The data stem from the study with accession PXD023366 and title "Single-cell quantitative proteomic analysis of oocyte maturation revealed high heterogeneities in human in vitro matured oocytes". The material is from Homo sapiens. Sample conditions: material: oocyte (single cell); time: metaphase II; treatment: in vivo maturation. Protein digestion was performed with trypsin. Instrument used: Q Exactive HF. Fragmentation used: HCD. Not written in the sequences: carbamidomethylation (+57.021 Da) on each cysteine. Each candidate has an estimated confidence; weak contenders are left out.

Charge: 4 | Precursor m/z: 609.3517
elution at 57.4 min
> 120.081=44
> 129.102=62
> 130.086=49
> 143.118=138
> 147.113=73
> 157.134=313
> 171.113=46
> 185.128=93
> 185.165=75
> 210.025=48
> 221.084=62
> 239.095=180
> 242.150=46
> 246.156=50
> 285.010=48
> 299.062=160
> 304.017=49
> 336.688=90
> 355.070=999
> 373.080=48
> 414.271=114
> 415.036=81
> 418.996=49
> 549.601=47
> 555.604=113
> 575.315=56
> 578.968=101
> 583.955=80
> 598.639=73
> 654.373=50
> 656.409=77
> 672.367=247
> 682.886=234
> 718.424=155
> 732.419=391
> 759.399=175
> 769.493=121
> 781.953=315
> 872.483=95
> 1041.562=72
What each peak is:
y2: 246.156
y5: 575.315
y6: 672.367
y6^2: 336.688
y7: 759.399
y8: 872.483
b11^2: 654.373
b12^2: 682.886
b13^2: 732.419
b14^2: 781.953
Hits: {"RLLSRPQDVLEGVVLSPSLEAR": 0.90}
Precursor error: +3.0 ppm; Intensity explained: 32%; Backbone bonds with an ion: 8 of 21; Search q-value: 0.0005; Neutral mass: 2433.378 Da; Residues the ladder does not order: R1-E11, S18-E20, A21-R22